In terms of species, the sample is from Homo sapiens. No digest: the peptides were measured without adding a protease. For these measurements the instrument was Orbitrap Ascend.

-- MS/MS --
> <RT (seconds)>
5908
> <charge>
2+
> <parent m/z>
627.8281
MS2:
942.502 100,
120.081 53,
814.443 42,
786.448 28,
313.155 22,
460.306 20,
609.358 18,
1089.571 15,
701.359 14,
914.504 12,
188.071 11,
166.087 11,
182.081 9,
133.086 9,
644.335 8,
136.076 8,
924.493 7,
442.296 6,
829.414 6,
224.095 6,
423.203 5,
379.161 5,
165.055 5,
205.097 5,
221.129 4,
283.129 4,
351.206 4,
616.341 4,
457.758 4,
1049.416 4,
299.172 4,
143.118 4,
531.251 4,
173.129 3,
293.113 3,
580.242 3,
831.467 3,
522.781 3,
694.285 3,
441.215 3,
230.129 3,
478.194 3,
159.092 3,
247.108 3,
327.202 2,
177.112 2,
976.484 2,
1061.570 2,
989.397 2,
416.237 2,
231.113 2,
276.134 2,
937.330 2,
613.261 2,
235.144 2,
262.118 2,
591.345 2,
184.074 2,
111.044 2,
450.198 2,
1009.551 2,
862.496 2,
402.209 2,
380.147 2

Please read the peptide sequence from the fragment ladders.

The precursor at m/z 627.8281 with charge 2+ has a neutral mass of 1253.642 Da.

y ladder from the C-terminus, baseline water + proton = 19.018:
y1 166.087: +147.069 = F
y2 313.155: +147.068 = F
y3 441.215: +128.060 = Q
y 1009.551: +568.336 = an unassigned stretch
Gap from the last y ion to MH+: 245.10 = a mass that would fit M + N

Stepping through the b ions from the N-terminus, beginning from a proton (1.007):
b 402.209: +401.202 = an unassigned stretch
b 531.251: +129.042 = E
b 644.335: +113.084 = L/I
b 701.359: +57.024 = G
b 814.443: +113.084 = L/I
b 942.502: +128.059 = Q
b 1089.571: +147.069 = F
Between the last b ion and the whole peptide (MH+ - H2O): 147.07 = F

Across the two ladders, b 402.209 to the complement of y 1009.551: 156.10 = R

Sequence with mass gaps: [gap 245.10]RELGLQFF. Leu and Ile weigh the same, so both are written L.

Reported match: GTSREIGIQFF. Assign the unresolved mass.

245.10: GTS, 245.101 by calculation
Its calculated mass is 1253.640 Da, and the precursor gives 1253.642.

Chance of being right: 99%
Fragment annotation: {"imm(F)": 120.08, "y1": 166.09, "internal QF": 276.13, "internal GIQ": 299.17, "y2": 313.16, "b4": 402.21, "y3-H2O": 423.20, "y3": 441.22, "b5": 531.25, "a6": 616.34, "b6": 644.34, "b7": 701.36, "a8": 786.45, "b8": 814.44, "a9": 914.50, "b9-H2O": 924.49, "b9": 942.50, "y8": 1009.55, "a10": 1061.57, "b10": 1089.57}